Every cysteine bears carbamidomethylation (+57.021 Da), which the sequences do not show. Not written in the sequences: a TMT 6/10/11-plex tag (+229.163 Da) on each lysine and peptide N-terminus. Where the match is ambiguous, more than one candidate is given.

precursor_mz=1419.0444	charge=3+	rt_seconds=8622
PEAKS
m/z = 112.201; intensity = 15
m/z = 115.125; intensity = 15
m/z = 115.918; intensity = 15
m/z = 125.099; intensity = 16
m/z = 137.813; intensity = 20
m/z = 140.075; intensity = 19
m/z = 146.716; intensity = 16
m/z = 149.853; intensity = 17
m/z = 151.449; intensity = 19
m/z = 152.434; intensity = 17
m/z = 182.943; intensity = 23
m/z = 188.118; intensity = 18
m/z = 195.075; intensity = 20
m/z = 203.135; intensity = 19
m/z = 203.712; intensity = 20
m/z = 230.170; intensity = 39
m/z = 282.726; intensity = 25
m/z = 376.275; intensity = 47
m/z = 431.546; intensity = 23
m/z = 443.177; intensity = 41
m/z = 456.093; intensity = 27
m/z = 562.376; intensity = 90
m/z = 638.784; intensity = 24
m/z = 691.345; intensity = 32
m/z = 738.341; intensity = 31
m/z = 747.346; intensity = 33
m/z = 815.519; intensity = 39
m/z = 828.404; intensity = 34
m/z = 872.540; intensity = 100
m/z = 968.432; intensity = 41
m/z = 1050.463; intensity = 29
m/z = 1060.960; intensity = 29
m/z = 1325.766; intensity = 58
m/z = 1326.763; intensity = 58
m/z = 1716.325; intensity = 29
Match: GSETSHCFTGLSPETDYGVTVFVQTPNLEGPGVSVK
Confidence: high, 90%
Runners-up: none
Molecular formula: C182[13C]8H294N44[15N]2O62S
Share of listed intensity explained: 58%
Order not fixed by the main ion series: G1-S5, C7-S12, P13-D16, Y17-T25, P26-E29, P31-V33, S34-V35
Interpreted peaks: 230.170 [intact tag], 376.275 [y1], 443.177 [internal-PETD], 562.376 [y3], 691.345 [b5], 738.341 [b12-H2O++], 747.346 [b12++], 815.519 [y6], 828.404 [b6], 872.540 [y7], 968.432 [b16++], 1325.766 [y11], 1326.763 [y11 isotope]

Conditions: The sample was prepared from Felis catus. Sample conditions: material: kidney medulla. Proteolysis was carried out with trypsin. Mass spectrometer used: Orbitrap Fusion Lumos.